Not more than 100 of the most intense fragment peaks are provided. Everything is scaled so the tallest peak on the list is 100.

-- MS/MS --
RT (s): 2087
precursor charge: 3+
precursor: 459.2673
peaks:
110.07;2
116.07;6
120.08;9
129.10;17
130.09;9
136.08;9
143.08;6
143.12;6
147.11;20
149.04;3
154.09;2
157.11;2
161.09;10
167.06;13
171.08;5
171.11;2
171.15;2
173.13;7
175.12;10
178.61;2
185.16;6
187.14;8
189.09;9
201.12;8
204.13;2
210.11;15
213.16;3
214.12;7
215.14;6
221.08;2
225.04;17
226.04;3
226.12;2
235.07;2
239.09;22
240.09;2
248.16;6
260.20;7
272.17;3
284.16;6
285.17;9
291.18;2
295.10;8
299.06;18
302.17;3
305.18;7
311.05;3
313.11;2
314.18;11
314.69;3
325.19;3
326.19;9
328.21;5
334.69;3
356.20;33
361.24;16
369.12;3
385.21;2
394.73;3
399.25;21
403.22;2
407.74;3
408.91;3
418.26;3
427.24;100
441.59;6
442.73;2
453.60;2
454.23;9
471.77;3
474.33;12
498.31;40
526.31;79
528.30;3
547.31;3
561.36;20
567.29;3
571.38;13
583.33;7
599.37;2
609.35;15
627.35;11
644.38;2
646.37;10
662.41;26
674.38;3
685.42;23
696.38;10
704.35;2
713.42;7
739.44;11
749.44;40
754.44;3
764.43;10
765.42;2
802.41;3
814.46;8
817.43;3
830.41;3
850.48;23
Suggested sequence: RQAAVTSTSLTIK
Match confidence: confident, 99%
Modified residues: none
Matched intensity: 64%
Protein's organism: Homo sapiens
Neutral mass: 1374.780 Da
Stretches of unproven order: R1-Q2
What each peak is: [(129.10, "y(1)-H2O"), (130.09, "y(1)-NH3"), (143.08, "internal AA"), (143.12, "internal AV-CO"), (147.11, "y(1)"), (161.09, "internal TS-CO"), (171.08, "internal TS-H2O"), (171.11, "internal AV"), (173.13, "internal VT-CO"), (178.61, "b(3)++"), (187.14, "internal LT-CO"), (189.09, "internal TS"), (201.12, "internal VT"), (214.12, "b(4)++"), (215.14, "internal LT"), (260.20, "y(2)"), (284.16, "internal TSL-H2O"), (285.17, "b(2)"), (302.17, "internal TSL"), (305.18, "b(6)-H2O++"), (314.18, "b(6)++"), (328.21, "a(3)"), (356.20, "b(3)"), (361.24, "y(3)"), (399.25, "a(4)"), (403.22, "internal TSLT"), (427.24, "b(4)"), (442.73, "b(9)-H2O++"), (453.60, "precursor-NH3+++"), (474.33, "y(4)"), (498.31, "a(5)"), (526.31, "b(5)"), (561.36, "y(5)"), (609.35, "b(6)-H2O"), (627.35, "b(6)"), (662.41, "y(6)"), (696.38, "b(7)-H2O"), (749.44, "y(7)"), (850.48, "y(8)")]

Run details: Species sampled: Homo sapiens. Ions fragmented via HCD.